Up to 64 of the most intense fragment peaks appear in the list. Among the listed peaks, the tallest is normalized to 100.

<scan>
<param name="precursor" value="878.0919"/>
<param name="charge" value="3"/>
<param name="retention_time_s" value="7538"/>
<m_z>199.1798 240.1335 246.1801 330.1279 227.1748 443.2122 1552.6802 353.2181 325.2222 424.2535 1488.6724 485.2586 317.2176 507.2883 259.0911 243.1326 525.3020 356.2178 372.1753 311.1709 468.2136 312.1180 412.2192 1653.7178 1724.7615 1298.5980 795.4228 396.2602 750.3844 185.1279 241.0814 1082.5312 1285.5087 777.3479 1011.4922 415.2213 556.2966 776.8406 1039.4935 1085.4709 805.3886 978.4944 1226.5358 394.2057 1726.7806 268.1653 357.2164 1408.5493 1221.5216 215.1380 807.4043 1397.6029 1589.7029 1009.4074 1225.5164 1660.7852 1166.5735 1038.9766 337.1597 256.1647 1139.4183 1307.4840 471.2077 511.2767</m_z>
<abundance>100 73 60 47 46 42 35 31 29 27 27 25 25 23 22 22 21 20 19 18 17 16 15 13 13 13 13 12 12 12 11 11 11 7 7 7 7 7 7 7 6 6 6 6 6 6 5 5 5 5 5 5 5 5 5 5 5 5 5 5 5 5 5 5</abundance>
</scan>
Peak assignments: y2 +VK = 246.1801; y3 +A = 317.2176; y4 +C[+47.9847] = 468.2136; y8 = 1009.4074; y10 +FE = 1285.5087; y13 +PAV = 1552.6802; y13^2 = 776.8406; y14 +T = 1653.7178; y15 +A = 1724.7615; y19^2 = 1038.9766; b2 +II = 227.1748; b3 +E = 356.2178; b4 +E = 485.2586; b5 +A = 556.2966; b8 +PAA = 795.4228; y10-64 = 1221.5216; y13-64 = 1488.6724; a2 = 199.1798; int. APA = 240.1335; int. AAI = 256.1647; int. PAV = 268.1653; int. APAA = 311.1709; int. EEA-18 = 312.1180; int. EEA = 330.1279; int. PAAI = 353.2181; int. IEE = 372.1753; int. PAAIA = 424.2535; int. IEEA = 443.2122; int. PAAIAT = 525.3020; y13^2 M+1 = 777.3479
Call: IIEEAPAAIATPAVFEHM[+15.9949]EQC[+47.9847]AVK, probability 90%
Modifications: oxidation on M18 and trioxidation on C21
Calculated mass: 2631.2560 Da
Error: -0.8 ppm
Intensity explained: 71%
Protein: Acetyl-CoA carboxylase 1 (Acaca, Q5SWU9)
Location: 386-409
Organism: Mus musculus
Observed mass: 2631.254 Da

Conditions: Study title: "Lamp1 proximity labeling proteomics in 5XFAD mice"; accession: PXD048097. The sample was sourced from Mus musculus. The digesting enzyme was trypsin. Fragmentation: HCD; instrument: Q Exactive.